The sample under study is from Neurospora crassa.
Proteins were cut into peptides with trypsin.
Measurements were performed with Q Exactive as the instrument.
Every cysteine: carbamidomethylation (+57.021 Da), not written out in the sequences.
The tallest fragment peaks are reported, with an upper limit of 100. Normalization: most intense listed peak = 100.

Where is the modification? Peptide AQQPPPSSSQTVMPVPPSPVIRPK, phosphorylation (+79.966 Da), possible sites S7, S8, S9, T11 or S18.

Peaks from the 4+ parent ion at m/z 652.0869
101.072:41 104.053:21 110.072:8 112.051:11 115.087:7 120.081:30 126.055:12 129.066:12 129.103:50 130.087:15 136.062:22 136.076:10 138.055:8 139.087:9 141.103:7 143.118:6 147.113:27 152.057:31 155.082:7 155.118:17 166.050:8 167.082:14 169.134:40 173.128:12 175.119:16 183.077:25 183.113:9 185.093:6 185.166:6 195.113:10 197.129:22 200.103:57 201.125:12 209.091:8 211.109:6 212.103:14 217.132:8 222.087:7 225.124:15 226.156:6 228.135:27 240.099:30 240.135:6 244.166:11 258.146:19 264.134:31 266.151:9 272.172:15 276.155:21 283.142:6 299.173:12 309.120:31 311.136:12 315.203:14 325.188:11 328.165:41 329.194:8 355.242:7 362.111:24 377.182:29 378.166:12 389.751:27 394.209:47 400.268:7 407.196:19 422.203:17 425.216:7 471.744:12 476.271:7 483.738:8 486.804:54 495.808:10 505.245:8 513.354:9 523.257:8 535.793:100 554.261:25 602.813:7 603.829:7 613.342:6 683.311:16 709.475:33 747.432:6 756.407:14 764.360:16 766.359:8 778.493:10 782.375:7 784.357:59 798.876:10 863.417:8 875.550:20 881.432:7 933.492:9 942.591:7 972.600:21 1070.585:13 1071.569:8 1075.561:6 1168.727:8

y9++ at 535.793 and y9 at 1070.585 can be explained by S18 but not by T11. The evidence from y9++ at 535.793 and y9 at 1070.585 fits S18 and not S9. The site that agrees with y9++ at 535.793 and y9 at 1070.585 is S18 and not S8. The location is S18: AQQPPPSSSQTVMPVPPS[Phospho]PVIRPK.

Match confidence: near certain
Fragment matches:
immonium Q	101.072
immonium M	104.053
y1-H2O	129.103
y1-NH3	130.087
y1	147.113
b2-NH3	183.077
b2	200.103
y2-H2O	226.156
y2	244.166
b3-NH3	311.136
b3	328.165
y6++	355.242
int. PPS[Phospho]	362.111
y7-H3PO4++	389.751
y3	400.268
b4	425.216
y9-H3PO4++	486.804
b5-NH3	505.245
y4	513.354
y9++	535.793
y6	709.475
y7-H3PO4	778.493
y8-H3PO4	875.550
y9-H3PO4	972.600
y9	1070.585
y11-H3PO4	1168.727